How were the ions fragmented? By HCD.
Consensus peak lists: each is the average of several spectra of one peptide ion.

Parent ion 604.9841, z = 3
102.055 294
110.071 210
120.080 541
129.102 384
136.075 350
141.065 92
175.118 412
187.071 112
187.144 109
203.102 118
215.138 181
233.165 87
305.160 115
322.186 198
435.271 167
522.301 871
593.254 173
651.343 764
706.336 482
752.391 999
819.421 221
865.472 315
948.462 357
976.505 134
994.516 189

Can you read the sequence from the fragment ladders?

The 3+ precursor at m/z 604.9841 corresponds to a neutral mass of 1811.930 Da.

Start at 19.018 (water plus a proton) and follow the y series from the C-terminus:
y1 175.118: +156.100 = R
y2 322.186: +147.068 = F
y3 435.271: +113.085 = L/I
y4 522.301: +87.030 = S
y5 651.343: +129.042 = E
y6 752.391: +101.048 = T
y7 865.472: +113.081 = L/I
y8 994.516: +129.044 = E
From the last y ion up to MH+: 818.42 = residues not identified by this step

Series: b; read from: N-terminus; start: a proton (1.007):
b(n) 187.071: +186.064 = a gap that may be W, or A + D, or E + G (this step gives no order)
b(n) 593.254: +406.183 = residues not identified by this step
b(n) 706.336: +113.082 = L/I
b(n) 819.421: +113.085 = L/I
b(n) 948.462: +129.041 = E

Combined: {186.064}{406.183}LLELTESLFR. These steps give only the mass of each gap. Any L could be I.

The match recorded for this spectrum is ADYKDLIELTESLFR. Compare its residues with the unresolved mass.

AD accounts for the 186.064 gap (calc. 186.064).
YKD accounts for the 406.183 gap (calc. 406.185).
Its calculated mass is 1811.931 Da, and the precursor gives 1811.930.

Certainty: 99%
Fragment assignments: 102.055 is E immonium | 120.080 is F immonium | 136.075 is Y immonium | 175.118 is y1 | 187.071 is b2 | 187.144 is internal LT-28 | 215.138 is internal LT | 305.160 is y2-17 | 322.186 is y2 | 435.271 is y3 | 522.301 is y4 | 593.254 is b5 | 651.343 is y5 | 706.336 is b6 | 752.391 is y6 | 819.421 is b7 | 865.472 is y7 | 948.462 is b8 | 976.505 is y8-18 | 994.516 is y8